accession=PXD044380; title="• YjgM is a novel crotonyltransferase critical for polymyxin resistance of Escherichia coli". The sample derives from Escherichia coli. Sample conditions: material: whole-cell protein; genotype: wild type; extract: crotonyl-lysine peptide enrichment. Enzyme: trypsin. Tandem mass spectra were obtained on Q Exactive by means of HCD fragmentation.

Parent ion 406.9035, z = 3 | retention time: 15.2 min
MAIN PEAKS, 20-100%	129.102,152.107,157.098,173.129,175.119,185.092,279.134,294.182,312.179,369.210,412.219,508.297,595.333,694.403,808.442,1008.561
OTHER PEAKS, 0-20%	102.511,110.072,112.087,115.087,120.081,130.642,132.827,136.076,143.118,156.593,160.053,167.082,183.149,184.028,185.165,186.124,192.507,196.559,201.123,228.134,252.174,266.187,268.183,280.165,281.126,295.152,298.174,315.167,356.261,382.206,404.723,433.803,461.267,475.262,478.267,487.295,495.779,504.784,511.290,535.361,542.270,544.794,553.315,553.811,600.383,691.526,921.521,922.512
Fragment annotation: y1 at 175.119, y2 at 312.179, y2++ at 156.593, y3 at 508.297, y4 at 595.333, y5 at 694.403, y6 at 808.442, y6++ at 404.723, y7 at 921.521, y7++ at 461.267, y8 at 1008.561, y8++ at 504.784, y9++ at 553.315, y9+++ at 369.210, b3 at 298.174, y2-NH3 at 295.152, y8-H2O++ at 495.779, y9-NH3++ at 544.794, b3-H2O at 280.165, a2 at 183.149, int PS-CO at 157.098, int PS-H2O at 167.082, int SI-CO at 173.129, int PS at 185.092, int SI at 201.123, int IN at 228.134, int SIN at 315.167, int PSIN at 412.219, int PSINV at 511.290, immonium H at 110.072, immonium R-NH3 at 112.087
Likeliest peptide: IPSINVSK[Crotonyl]HR
Assignment confidence: secure
Close rivals: n/a
Modifications: crotonylation on K8
Monoisotopic mass: 1217.6881 Da
Bonds covered: 9 of 9
Organism: Escherichia coli
Order not shown by the fragments: none